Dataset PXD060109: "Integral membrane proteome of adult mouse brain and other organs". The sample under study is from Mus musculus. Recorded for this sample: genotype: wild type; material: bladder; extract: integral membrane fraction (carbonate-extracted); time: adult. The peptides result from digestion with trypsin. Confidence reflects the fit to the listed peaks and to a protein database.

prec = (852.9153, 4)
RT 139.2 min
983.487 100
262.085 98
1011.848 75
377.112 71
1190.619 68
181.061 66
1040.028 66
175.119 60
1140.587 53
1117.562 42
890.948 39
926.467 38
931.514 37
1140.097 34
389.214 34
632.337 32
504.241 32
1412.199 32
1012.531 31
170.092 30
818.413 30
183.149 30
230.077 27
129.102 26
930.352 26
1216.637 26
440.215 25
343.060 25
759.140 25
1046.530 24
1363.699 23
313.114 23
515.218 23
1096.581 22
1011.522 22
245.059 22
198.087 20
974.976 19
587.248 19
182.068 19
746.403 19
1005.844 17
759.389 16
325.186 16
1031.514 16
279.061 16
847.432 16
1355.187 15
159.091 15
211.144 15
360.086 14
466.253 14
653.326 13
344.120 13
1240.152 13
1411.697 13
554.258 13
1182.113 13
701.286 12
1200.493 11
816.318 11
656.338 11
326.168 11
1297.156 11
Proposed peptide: NM(+15.99)DPLNDNVTSLLNASSDKFVADLWKDVDR
Posterior probability: 0.99
Mods: oxidation on M2
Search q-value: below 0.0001
Protein: Myosin-11 (Myh11, O08638)
Position in protein: 595-624
Species: Mus musculus
Residues whose order the peaks leave open: N1-M2, P4-L5, S17-D18, V28-D29
Annotation: 159.091: Imm-W | 175.119: y(1) | 183.149: int PL-CO | 198.087: b(2)-CH4SO | 211.144: int PL | 230.077: int ND | 245.059: b(2)-NH3 | 262.085: b(2) | 313.114: b(3)-CH4SO | 325.186: int PLN | 326.168: int DPL | 344.120: int NDN | 360.086: b(3)-NH3 | 377.112: b(3) | 389.214: y(3) | 440.215: int DPLN | 466.253: y(7)^2 | 504.241: y(4) | 554.258: int PLNDN | 587.248: b(5) | 632.337: y(5) | 653.326: int PLNDNV | 701.286: b(6) | 746.403: y(12)^2 | 816.318: b(7) | 818.413: y(6) | 847.432: y(14)^2 | 890.948: y(15)^2 | 926.467: y(16)^2 | 930.352: b(8) | 974.976: y(17)-NH3^2 | 983.487: y(17)^2 | 1011.522: y(27)^3 | 1011.848: y(27)^3 iso1 | 1031.514: y(18)-NH3^2 | 1040.028: y(18)^2 | 1046.530: y(8) | 1096.581: y(19)^2 | 1117.562: y(9) | 1140.097: y(20)^2 | 1182.113: y(21)-NH3^2 | 1190.619: y(21)^2 | 1200.493: b(11)-NH3 | 1216.637: y(10) | 1240.152: y(22)^2 | 1297.156: y(23)^2 | 1363.699: y(11) | 1411.697: y(25)^2 | 1412.199: y(25)^2 iso1